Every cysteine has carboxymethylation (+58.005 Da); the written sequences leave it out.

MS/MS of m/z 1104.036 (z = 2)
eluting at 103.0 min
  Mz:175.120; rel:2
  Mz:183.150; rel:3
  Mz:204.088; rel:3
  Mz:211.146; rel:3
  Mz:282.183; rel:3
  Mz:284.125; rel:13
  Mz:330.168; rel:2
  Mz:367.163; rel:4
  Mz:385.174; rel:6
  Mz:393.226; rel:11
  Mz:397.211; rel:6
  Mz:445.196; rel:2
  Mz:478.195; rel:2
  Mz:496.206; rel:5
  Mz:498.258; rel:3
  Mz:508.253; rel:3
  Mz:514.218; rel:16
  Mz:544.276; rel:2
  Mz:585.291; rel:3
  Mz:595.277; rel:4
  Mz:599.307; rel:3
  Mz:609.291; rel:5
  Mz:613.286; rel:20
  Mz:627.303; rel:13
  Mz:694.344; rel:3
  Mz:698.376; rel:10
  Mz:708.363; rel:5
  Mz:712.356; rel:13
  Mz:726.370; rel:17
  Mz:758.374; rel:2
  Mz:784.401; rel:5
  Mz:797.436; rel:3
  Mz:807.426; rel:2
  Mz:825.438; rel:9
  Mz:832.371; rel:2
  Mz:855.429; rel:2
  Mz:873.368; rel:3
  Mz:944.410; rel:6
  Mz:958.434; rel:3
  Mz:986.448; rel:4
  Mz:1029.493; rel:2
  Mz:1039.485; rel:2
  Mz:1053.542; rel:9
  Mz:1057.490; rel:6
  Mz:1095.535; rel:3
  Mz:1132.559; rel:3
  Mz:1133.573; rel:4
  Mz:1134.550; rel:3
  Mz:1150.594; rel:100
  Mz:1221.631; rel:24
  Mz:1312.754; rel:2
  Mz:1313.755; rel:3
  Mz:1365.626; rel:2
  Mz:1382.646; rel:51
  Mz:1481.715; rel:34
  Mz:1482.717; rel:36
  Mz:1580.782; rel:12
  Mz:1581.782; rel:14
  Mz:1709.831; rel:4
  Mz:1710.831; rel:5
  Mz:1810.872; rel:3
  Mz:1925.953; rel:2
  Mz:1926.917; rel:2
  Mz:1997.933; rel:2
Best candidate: LPADTEVVCAPPTAYIDFAR (firm, 99%)
Formula: C99H151N23O32S
Calculated mass: 2206.0616 Da
Explained intensity: 86%
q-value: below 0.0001
Residues the ladder does not order: L1-P2, P12-A14, Y15-I16, F18-A19
Marked peaks:
175.120  y1
393.226  y3
508.253  y4
784.401  y6
1053.542  y9
1150.594  y10
1221.631  y11
1382.646  y12
1481.715  y13
1580.782  y14
1709.831  y15
1810.872  y16
211.146  b2
282.183  b3
397.211  b4
498.258  b5
627.303  b6
726.370  b7
825.438  b8
986.448  b9
1057.490  b10
1133.573  y10-NH3
1365.626  y12-NH3
609.291  b6-H2O
708.363  b7-H2O
807.426  b8-H2O
1039.485  b10-H2O
183.150  a2
599.307  a6
698.376  a7
1029.493  a10
1095.535  precursor-NH3 2+
284.125  PAD internal
330.168  TEV internal
385.174  PADT internal
445.196  DTEV internal
514.218  PADTE internal
613.286  PADTEV internal
1482.717  y13 isotope
1581.782  y14 isotope
1710.831  y15 isotope

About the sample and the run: The sample derives from Sus scrofa. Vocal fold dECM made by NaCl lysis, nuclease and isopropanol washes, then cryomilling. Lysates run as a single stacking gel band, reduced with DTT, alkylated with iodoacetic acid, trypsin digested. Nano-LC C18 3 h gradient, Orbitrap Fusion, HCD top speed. Conditions of this sample: material: vocal fold; treatment: decellularized. Protein digestion was performed with trypsin. Mass spectrometer: Orbitrap Fusion.